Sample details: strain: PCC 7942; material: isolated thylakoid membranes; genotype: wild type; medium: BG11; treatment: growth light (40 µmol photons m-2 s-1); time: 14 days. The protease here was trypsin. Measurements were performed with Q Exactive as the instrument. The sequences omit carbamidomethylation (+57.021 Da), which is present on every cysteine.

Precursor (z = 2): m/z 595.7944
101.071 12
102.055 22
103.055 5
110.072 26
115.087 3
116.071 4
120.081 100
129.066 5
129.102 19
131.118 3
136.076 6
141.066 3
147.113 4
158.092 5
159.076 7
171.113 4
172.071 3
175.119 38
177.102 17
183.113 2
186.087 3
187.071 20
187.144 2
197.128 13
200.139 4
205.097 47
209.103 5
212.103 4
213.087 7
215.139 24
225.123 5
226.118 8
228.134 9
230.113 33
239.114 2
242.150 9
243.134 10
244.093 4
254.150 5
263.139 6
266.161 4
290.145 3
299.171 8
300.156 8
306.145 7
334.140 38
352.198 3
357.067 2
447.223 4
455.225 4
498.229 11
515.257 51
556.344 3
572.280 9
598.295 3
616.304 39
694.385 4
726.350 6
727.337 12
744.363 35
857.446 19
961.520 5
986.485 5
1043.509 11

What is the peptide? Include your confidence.
FGELQTPQDR (99%)

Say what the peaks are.
- Imm-Q, 101.07
- Imm-E, 102.06
- Imm-F, 120.08
- y_1-NH3, 158.09
- int(GE-CO), 159.08
- y_1, 175.12
- a_2, 177.10
- int(GE), 187.07
- b_2, 205.10
- int(QT-H2O), 212.10
- int(EL-CO), 215.14
- int(EL-H2O), 225.12
- int(PQ), 226.12
- int(QT), 230.11
- int(LQ), 242.15
- int(EL), 243.13
- int(QD), 244.09
- y_2, 290.15
- int(GEL), 300.16
- a_3, 306.15
- b_3, 334.14
- b_4, 447.22
- int(QTPQ), 455.23
- y_4-NH3, 498.23
- y_4, 515.26
- y_5-H2O, 598.30
- y_5, 616.30
- y_6-H2O, 726.35
- y_6-NH3, 727.34
- y_6, 744.36
- y_7, 857.45
- y_8, 986.49
- y_9, 1043.51

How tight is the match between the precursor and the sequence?
Theoretical m/z 595.7937; mass error +1.3 ppm.

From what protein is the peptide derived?
Glutathione S-transferase (Synpcc7942_1256, Q31NT3), residues 76 to 85.

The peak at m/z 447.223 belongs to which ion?
The ion b_4 accounts for m/z 447.223: the first 4 residues (FGEL), charge 1+.

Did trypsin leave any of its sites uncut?
No missed cleavages.